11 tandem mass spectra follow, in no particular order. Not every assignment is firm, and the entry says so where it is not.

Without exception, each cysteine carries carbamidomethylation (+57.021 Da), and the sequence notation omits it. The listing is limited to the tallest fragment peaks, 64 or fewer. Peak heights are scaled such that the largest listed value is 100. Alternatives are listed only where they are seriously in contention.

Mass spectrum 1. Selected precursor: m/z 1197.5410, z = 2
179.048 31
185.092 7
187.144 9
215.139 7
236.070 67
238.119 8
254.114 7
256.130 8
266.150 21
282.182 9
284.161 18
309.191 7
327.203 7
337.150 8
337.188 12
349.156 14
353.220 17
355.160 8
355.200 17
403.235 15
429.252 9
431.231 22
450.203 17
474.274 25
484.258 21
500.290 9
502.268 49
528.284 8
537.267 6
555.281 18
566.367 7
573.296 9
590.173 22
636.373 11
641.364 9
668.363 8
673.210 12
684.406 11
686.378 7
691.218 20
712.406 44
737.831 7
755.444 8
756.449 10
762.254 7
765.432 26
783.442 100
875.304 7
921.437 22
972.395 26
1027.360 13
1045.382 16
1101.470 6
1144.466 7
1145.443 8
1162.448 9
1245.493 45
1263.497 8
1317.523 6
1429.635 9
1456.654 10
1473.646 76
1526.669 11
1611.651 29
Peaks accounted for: 179.048 [y1], 185.092 [int. PS], 187.144 [int. TL-CO], 215.139 [int. TL], 236.070 [y2], 238.119 [b3-H2O], 256.130 [b3], 266.150 [int. PSV-H2O], 282.182 [int. PLA], 284.161 [int. PSV], 327.203 [a4], 337.188 [b4-H2O], 349.156 [y3], 355.200 [b4], 429.252 [int. FPLA], 431.231 [int. PSVF], 450.203 [y4], 474.274 [a5], 484.258 [b5-H2O], 502.268 [b5], 528.284 [int. PSVFP], 590.173 [int. PCCGD], 641.364 [int. PSVFPL], 684.406 [a7], 691.218 [int. PCCGDT], 712.406 [b7], 755.444 [a8], 765.432 [b8-H2O], 783.442 [b8], 921.437 [y9], 1473.646 [b14], 1611.651 [y15]
Call: APSVFPLAPCCGDTPSSTVTLGC
Assignment confidence: 90%

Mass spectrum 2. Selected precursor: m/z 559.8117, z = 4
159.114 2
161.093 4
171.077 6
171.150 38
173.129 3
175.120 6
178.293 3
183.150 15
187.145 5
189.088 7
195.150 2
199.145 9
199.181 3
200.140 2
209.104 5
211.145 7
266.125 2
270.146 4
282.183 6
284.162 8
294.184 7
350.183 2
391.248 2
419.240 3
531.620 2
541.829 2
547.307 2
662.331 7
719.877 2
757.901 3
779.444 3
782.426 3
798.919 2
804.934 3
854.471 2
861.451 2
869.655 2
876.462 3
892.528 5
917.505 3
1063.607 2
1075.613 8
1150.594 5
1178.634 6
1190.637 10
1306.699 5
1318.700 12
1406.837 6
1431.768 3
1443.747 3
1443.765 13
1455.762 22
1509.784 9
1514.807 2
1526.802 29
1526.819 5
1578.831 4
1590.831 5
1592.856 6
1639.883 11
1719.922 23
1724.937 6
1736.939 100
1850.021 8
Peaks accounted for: 161.093 [int. ST-CO], 171.077 [int. ST-H2O], 171.150 [a2], 183.150 [int. LP-CO], 189.088 [int. ST], 199.145 [b2], 211.145 [int. LP], 266.125 [int. HQ], 294.184 [y2], 547.307 [y13+++], 1063.607 [y8], 1178.634 [y9], 1306.699 [y10], 1443.747 [y11], 1455.762 [b13-NH3], 1509.784 [y12-NH3], 1526.802 [y12], 1639.883 [y13], 1719.922 [y14-NH3], 1736.939 [y14], 1850.021 [y15]
Call: VVSTLPIT(-h2o)HQDWLRGKEFK
Assignment confidence: 85%

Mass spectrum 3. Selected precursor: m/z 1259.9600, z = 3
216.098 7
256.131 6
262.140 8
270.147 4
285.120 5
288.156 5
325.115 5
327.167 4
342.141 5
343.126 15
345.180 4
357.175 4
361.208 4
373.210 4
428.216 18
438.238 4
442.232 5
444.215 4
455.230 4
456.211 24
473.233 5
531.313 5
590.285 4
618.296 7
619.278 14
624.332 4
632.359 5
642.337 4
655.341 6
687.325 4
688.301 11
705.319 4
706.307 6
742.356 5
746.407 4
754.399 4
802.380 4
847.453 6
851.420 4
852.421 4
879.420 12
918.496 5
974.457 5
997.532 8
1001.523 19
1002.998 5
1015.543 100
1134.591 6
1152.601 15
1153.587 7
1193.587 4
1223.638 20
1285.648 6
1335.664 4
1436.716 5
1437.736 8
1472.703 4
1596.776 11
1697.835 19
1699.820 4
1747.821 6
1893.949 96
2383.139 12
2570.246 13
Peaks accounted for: 216.098 [b2], 262.140 [y2], 270.147 [int. PAT], 285.120 [b3-H2O], 288.156 [int. SLS], 342.141 [b4-H2O], 343.126 [b4-NH3], 361.208 [y3], 373.210 [int. SSVV], 455.230 [b5-H2O], 456.211 [b5-NH3], 473.233 [b5], 531.313 [y4], 618.296 [b6-H2O], 619.278 [b6-NH3], 632.359 [y5], 655.341 [int. PATNTK(ac)], 705.319 [b7-H2O], 706.307 [b7-NH3], 746.407 [y6], 847.453 [y7], 918.496 [y8], 997.532 [y9-H2O], 1002.998 [y18-NH3++], 1015.543 [y9], 1134.591 [y10-H2O], 1152.601 [y10], 1223.638 [y11], 1596.776 [y14], 1697.835 [y15], 1893.949 [y17], 2570.246 [y24]
Call: QSSGLYSLSSVVSVTSSSQPVTCNVAHPATNTK(ac)VDK
Assignment confidence: 40%

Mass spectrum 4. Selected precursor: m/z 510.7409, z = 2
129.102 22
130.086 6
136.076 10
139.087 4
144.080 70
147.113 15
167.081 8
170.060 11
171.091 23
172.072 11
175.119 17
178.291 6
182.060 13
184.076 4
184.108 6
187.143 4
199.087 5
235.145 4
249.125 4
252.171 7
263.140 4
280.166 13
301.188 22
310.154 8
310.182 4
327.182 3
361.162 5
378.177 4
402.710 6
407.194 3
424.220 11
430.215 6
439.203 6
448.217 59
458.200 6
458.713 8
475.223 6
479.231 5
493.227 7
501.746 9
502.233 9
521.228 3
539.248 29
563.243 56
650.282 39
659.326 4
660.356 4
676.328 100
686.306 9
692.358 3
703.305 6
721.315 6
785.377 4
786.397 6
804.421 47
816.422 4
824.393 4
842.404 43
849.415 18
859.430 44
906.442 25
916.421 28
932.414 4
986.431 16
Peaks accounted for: 129.102 [y1-H2O], 130.086 [y1-NH3], 136.076 [immonium Y], 147.113 [y1], 172.072 [b2], 310.182 [y2], 361.162 [y6++], 407.194 [y3-NH3], 424.220 [y3], 502.233 [precursor-NH3++], 521.228 [y4-H2O], 539.248 [y4], 650.282 [y5], 703.305 [y6-H2O], 721.315 [y6], 849.415 [y7], 906.442 [y8]
Call: NGKAE(-h2o)DNYK
Assignment confidence: 85%
Alternatives: NGKAED(-h2o)NYK (confidence 5%)

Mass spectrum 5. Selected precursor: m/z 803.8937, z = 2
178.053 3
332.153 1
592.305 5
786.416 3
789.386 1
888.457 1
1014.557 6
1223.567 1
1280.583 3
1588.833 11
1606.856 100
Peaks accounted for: 789.386 [y6], 888.457 [y7], 1223.567 [y10], 1280.583 [y11]
Call: ALAAGGYDVEK(ac)NNSR
Assignment confidence: 35%

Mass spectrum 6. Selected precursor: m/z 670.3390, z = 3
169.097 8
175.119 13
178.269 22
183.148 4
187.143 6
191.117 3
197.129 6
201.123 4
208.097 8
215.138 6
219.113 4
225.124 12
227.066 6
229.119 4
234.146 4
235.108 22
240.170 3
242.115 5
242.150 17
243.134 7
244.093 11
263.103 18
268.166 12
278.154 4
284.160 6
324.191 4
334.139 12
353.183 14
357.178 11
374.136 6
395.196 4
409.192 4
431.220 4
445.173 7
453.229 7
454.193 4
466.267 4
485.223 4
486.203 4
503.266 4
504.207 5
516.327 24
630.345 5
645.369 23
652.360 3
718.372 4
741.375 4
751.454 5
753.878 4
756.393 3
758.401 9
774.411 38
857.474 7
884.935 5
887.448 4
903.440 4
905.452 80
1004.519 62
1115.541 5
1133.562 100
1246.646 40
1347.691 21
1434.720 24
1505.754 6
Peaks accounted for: 175.119 [y1], 187.143 [int. TI-CO], 191.117 [int. FA-CO], 197.129 [int. TI-H2O], 201.123 [int. EV-CO], 215.138 [int. TI], 219.113 [int. FA], 225.124 [b2-NH3], 229.119 [int. EV], 235.108 [int. DF-CO], 242.150 [b2], 243.134 [int. IE], 244.093 [int. QD], 263.103 [int. DF], 334.139 [int. DFA], 357.178 [b3], 453.229 [y7++], 516.327 [y4], 645.369 [y5], 756.393 [y6-H2O], 774.411 [y6], 887.448 [y7-H2O], 905.452 [y7], 1004.519 [y8], 1115.541 [y9-H2O], 1133.562 [y9], 1246.646 [y10], 1347.691 [y11], 1434.720 [y12], 1505.754 [y13]
Call: LQDFASTIEVMEEGK(fo)KR
Assignment confidence: 55%
Alternatives: LQDFASTIEVMEEGKK(fo)R (confidence 35%)

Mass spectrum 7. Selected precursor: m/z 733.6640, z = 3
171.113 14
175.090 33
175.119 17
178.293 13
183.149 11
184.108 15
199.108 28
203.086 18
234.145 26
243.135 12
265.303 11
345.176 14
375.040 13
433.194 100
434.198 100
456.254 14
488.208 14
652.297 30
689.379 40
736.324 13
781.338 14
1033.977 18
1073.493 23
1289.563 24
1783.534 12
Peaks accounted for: 175.090 [a2], 203.086 [b2], 234.145 [y2], 345.176 [y3-H2O], 652.297 [y6], 781.338 [y7], 1033.977 [y18++], 1073.493 [b9], 1289.563 [b11]
Call: MAEELRPMDTDKESMAESK with an M+1 precursor
Assignment confidence: 90%

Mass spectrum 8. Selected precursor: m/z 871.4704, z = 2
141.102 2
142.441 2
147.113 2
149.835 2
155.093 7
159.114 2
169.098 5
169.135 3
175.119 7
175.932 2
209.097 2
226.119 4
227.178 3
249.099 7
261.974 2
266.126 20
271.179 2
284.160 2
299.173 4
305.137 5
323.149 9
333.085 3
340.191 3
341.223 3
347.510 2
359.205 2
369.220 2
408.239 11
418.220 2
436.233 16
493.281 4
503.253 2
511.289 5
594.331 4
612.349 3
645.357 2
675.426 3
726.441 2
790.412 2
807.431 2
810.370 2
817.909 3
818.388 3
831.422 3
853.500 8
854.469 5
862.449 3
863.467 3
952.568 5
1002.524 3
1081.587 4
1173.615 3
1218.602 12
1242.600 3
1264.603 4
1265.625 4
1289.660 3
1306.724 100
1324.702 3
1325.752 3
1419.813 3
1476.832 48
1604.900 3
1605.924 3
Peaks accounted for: 175.119 [y1], 226.119 [int. PQ], 227.178 [int. LL], 249.099 [b2-NH3], 266.126 [b2], 271.179 [y2-NH3], 299.173 [int. QGL], 305.137 [b3-H2O], 323.149 [b3], 341.223 [int. NLL], 408.239 [a4], 418.220 [b4-H2O], 436.233 [b4], 645.357 [y11-NH3++], 853.500 [y7], 952.568 [y8], 1002.524 [b9], 1081.587 [y9], 1306.724 [y11], 1419.813 [y12], 1476.832 [y13], 1604.900 [y14]
Call: HQGLPQEVLNE(-h2o)NLLR
Assignment confidence: 80%

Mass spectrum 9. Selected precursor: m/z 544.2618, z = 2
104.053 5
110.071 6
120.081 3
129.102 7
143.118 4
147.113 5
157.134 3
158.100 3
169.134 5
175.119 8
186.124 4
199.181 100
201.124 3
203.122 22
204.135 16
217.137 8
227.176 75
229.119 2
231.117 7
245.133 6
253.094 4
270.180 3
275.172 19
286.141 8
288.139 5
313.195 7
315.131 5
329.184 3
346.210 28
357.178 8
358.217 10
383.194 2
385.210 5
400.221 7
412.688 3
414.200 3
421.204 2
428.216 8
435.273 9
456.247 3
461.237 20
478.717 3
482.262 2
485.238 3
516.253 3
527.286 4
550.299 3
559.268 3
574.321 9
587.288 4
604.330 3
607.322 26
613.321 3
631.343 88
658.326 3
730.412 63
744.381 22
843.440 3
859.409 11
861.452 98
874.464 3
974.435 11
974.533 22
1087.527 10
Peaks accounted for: 110.071 [immonium H], 120.081 [immonium F], 175.119 [y1], 201.124 [a2], 229.119 [b2], 421.204 [y7-H2O++], 435.273 [y3], 478.717 [y8-H2O++], 550.299 [y4], 607.322 [y5], 744.381 [y6], 859.409 [y7], 974.435 [y8], 1087.527 [precursor]
Call: LDDHGDFIR
Assignment confidence: 90%

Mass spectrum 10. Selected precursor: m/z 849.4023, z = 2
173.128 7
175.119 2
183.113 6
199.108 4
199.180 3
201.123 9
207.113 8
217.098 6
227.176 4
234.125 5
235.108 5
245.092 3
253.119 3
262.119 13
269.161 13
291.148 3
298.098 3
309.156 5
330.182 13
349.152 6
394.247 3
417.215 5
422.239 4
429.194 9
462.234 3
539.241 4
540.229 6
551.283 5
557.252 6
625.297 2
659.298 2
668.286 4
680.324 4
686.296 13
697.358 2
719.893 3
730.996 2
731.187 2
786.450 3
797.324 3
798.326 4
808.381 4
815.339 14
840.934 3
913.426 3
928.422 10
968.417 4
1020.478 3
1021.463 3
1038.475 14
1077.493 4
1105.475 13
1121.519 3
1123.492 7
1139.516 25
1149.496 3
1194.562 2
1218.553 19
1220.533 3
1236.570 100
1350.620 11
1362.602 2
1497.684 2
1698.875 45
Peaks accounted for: 173.128 [a2], 183.113 [b2-H2O], 201.123 [b2], 207.113 [int. SF-CO], 217.098 [int. SF-H2O], 234.125 [int. FN-CO], 235.108 [int. SF], 262.119 [int. FN], 269.161 [y2], 291.148 [int. PT(-h2o)Q-H2O], 298.098 [int. CH], 309.156 [int. PT(-h2o)Q], 330.182 [b3-H2O], 349.152 [int. SFN], 422.239 [int. PT(-h2o)QL], 429.194 [y3], 462.234 [b4], 539.241 [y4-H2O], 540.229 [y4-NH3], 551.283 [int. PT(-h2o)QLE], 557.252 [y4], 625.297 [b6-NH3], 668.286 [y5-H2O], 680.324 [int. PT(-h2o)QLEE], 686.296 [y5], 797.324 [y6-H2O], 815.339 [y6], 928.422 [y7], 1038.475 [y8-H2O], 1121.519 [y9-H2O], 1139.516 [y9], 1218.553 [y10-H2O], 1236.570 [y10], 1350.620 [y11], 1497.684 [y12]
Call: LSFNPT(-h2o)QLEEQCHI
Assignment confidence: 80%

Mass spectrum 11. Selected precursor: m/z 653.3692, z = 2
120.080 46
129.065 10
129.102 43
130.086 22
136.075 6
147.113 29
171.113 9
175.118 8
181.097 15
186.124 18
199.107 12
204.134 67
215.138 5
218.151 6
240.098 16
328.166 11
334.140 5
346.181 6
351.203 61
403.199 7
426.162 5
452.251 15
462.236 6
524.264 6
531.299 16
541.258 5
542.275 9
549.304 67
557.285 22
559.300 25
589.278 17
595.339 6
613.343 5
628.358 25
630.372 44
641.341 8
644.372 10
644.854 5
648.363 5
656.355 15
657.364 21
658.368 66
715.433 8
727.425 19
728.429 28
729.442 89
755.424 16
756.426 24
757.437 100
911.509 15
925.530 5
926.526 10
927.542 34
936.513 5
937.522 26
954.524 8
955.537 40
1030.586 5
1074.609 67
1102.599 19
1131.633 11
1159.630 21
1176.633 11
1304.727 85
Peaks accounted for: 120.080 [immonium F], 129.102 [y1-H2O], 130.086 [y1-NH3], 147.113 [y1], 171.113 [int. PT-CO], 181.097 [int. PT-H2O], 186.124 [y2-H2O], 199.107 [int. PT], 204.134 [y2], 351.203 [y3], 403.199 [int. PTFG], 452.251 [y4], 542.275 [b4-NH3], 549.304 [y5], 559.300 [b4], 630.372 [a5], 641.341 [b5-NH3], 644.372 [precursor-H2O++], 644.854 [precursor-NH3++], 658.368 [b5], 729.442 [a6], 757.437 [b6], 927.542 [a8], 937.522 [b8-H2O], 955.537 [b8], 1074.609 [a9], 1102.599 [b9], 1131.633 [a10], 1159.630 [b10]
Call: (ac)-RFVNVVPTFGK
Assignment confidence: 70%

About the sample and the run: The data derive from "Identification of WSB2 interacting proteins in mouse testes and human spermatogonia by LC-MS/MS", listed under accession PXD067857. Organisms in this study: Homo sapiens and Mus musculus. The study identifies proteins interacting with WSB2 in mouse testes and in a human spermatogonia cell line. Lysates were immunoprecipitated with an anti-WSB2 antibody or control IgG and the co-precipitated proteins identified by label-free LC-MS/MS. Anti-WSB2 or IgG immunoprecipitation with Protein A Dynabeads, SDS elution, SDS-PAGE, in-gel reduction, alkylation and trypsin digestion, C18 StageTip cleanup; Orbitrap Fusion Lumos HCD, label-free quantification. The digest was prepared with trypsin. The instrument used was Orbitrap Fusion Lumos. Charge deconvolution was applied to those fragments whose charge was readable.